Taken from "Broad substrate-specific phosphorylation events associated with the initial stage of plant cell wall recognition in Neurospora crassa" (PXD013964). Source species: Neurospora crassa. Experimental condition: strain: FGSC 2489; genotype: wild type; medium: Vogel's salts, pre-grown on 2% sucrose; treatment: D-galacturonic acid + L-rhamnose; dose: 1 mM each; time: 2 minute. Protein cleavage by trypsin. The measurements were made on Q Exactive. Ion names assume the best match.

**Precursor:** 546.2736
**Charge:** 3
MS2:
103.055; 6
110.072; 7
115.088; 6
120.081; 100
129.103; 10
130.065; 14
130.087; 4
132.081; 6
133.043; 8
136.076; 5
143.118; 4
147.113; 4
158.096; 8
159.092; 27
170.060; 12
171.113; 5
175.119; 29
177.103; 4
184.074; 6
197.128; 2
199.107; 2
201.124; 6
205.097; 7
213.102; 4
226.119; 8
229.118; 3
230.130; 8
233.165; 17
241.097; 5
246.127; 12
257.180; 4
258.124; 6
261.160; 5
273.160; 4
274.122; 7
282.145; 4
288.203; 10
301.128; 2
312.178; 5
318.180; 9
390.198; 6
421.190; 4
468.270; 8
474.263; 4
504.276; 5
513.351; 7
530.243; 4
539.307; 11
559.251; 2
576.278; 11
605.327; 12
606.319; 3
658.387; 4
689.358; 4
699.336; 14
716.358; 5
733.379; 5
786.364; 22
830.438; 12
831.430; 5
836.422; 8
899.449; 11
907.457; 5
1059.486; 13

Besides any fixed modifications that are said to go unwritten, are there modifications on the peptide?
The answer is yes: carbamidomethylation on C6 and carbamidomethylation on C9.

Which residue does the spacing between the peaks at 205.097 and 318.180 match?
The gap is 113.083, which matches leucine or isoleucine (L/I), residue mass 113.084.

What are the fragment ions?
  175.119 y1
  312.178 y2
  468.270 y4
  539.307 y5
  699.336 y6
  786.364 y7
  899.449 y8
  1059.486 y9
  530.243 y9++
  205.097 b2
  318.180 b3
  177.103 a2
  143.118 internal GI-CO
  171.113 internal GI
  201.124 internal LS
  233.165 internal IF-CO
  246.127 internal IC[+57.0215]-CO
  261.160 internal IF
  274.122 internal IC[+57.0215]
  421.190 internal FIC[+57.0215]
  110.072 immonium H
  120.081 immonium F
  133.043 immonium C(cam)

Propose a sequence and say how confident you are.
FGIFIC[+57.0215]LSC[+57.0215]AGVHR, 99%

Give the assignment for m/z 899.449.
m/z 899.449, ion y8, the last 8 residues (LSCAGVHR), charge 1+.

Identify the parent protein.
Zinc finger protein gcs1 (NCU07734, Q7S8Q7), residues 44 to 57.

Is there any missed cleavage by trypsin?
No missed sites.